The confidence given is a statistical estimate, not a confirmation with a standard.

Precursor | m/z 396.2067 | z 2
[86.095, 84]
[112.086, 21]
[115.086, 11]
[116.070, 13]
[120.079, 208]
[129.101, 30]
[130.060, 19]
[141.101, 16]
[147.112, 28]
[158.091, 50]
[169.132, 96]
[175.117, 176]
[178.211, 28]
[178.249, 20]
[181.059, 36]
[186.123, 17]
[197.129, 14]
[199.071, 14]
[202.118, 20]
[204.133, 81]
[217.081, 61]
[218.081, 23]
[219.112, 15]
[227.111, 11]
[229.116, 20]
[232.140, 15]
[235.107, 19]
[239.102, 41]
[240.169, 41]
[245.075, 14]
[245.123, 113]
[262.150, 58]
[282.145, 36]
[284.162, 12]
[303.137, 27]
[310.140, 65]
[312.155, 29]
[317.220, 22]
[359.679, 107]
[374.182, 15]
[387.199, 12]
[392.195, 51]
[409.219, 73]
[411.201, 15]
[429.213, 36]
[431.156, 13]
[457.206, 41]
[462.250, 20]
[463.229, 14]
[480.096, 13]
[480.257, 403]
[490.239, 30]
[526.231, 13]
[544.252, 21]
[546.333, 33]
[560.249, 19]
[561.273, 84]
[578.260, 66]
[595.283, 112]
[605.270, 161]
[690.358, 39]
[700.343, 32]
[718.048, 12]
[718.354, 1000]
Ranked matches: {"VPDASFR": 0.80}
Precursor neutral mass: 790.399 Da
Marked peaks: 175.12 y1 | 409.22 y3 | 480.26 y4 | 595.28 y5 | 197.13 b2 | 312.16 b3 | 158.09 y1-NH3 | 392.20 y3-NH3 | 462.25 y4-H2O | 463.23 y4-NH3 | 578.26 y5-NH3 | 169.13 a2 | 284.16 a3 | 387.20 parent-H2O++ | 112.09 imm(R-NH3) | 120.08 imm(F)

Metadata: The sample analysed here came from Pyropia haitanensis. Sample conditions: material: thalli; treatment: desiccation to 5% relative water content. The proteins had been digested by trypsin. Acquisition: HCD on Orbitrap Fusion Lumos.